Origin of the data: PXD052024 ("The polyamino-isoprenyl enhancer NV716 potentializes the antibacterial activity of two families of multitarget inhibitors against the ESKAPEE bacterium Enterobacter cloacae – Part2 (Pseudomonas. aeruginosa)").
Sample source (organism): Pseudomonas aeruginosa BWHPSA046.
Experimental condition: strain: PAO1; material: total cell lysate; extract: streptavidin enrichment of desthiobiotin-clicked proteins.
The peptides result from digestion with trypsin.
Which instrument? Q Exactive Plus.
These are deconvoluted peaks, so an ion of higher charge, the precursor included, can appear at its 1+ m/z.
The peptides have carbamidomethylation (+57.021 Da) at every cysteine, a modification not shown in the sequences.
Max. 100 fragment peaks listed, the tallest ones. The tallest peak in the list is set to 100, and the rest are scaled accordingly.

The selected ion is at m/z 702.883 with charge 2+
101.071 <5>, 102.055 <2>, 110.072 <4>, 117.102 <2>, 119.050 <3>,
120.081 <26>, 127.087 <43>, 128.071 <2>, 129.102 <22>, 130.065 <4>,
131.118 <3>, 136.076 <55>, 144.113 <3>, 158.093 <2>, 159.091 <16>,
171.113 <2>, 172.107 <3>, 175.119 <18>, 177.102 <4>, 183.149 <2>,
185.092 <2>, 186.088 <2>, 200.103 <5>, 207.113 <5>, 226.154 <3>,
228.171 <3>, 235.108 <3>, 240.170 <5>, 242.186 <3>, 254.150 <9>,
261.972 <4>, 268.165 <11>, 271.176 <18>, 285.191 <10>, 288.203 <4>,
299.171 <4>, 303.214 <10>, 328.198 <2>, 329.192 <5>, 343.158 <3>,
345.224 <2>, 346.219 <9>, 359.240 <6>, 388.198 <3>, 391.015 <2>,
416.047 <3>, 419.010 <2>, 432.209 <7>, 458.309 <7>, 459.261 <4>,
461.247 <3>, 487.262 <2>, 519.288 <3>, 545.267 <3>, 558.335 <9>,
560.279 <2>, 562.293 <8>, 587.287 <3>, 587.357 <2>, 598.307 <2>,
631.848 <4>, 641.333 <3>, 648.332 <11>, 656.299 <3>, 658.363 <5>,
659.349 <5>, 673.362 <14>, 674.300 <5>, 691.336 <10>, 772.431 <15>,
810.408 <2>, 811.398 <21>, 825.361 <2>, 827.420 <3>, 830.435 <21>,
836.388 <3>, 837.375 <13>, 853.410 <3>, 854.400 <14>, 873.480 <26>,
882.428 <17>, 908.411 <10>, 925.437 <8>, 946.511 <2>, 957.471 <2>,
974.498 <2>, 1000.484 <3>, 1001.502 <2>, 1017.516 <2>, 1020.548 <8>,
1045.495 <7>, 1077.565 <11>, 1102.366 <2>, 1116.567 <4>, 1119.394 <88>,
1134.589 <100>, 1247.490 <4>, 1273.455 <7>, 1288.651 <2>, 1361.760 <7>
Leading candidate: VK(carb)GGFTVDVNGIR, 70%; or (carb)-VKGGFTVDVNGIR, 20%
Source protein: Small ribosomal subunit protein bS1 (rpsA, Q9HZ71); Location: 116-128
Ions assigned (top candidate): 175.119 is y1, 288.203 is y2, 345.224 is y3, 558.335 is y5, 673.362 is y6, 772.431 is y7, 873.480 is y8, 1020.548 is y9, 1077.565 is y10, 1134.589 is y11, 271.176 is b2, 328.198 is b3, 158.093 is y1-NH3, 254.150 is b2-NH3, 120.081 is F immonium